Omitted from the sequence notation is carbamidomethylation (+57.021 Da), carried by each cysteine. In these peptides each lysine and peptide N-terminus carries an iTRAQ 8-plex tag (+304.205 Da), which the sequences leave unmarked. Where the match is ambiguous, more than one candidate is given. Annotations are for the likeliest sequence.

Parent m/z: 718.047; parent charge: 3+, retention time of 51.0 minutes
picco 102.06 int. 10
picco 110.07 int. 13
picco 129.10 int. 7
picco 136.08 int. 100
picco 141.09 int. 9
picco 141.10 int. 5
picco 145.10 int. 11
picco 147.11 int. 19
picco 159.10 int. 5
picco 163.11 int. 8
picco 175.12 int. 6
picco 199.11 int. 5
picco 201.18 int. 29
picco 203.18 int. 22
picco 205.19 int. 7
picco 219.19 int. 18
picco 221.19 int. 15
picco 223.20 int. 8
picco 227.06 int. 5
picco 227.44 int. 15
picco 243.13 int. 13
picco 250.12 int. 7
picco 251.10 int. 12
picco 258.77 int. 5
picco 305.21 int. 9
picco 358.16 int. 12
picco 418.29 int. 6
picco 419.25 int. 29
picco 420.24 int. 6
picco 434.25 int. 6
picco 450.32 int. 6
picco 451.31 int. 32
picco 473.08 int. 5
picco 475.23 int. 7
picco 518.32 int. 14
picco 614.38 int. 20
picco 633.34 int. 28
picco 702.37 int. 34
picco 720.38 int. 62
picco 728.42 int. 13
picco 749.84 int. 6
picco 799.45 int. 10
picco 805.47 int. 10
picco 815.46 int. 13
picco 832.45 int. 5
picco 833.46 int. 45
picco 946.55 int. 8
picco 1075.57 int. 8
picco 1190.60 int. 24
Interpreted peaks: [(451.31, "y1 +K"), (614.38, "y2 +Y"), (728.42, "y3 +N"), (799.45, "y4 +A"), (419.25, "b1 +N"), (518.32, "b2 +V"), (633.34, "b3 +D"), (720.38, "b4 +S"), (833.46, "b5 +I"), (946.55, "b6 +L"), (1075.57, "b7 +E"), (1190.60, "b8 +D"), (702.37, "b4-H2O"), (815.46, "b5-H2O"), (805.47, "a5"), (102.06, "imm. E"), (136.08, "imm. Y"), (305.21, "intact tag")]
Candidate sequences:
#1 NVDSILEDYANYK | almost certain
Mods: only the fixed ones
Calculated mass: 2151.1309 Da
Residues whose order the peaks leave open: none

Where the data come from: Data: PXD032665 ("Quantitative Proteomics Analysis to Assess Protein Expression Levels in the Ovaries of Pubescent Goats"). Species sampled: Capra hircus. The sample: strain: Anhui white goat; material: ovary; itraq mix: prepubertal and pubertal ovaries. The peptides come from proteins digested with trypsin. Spectrometer: Q Exactive HF.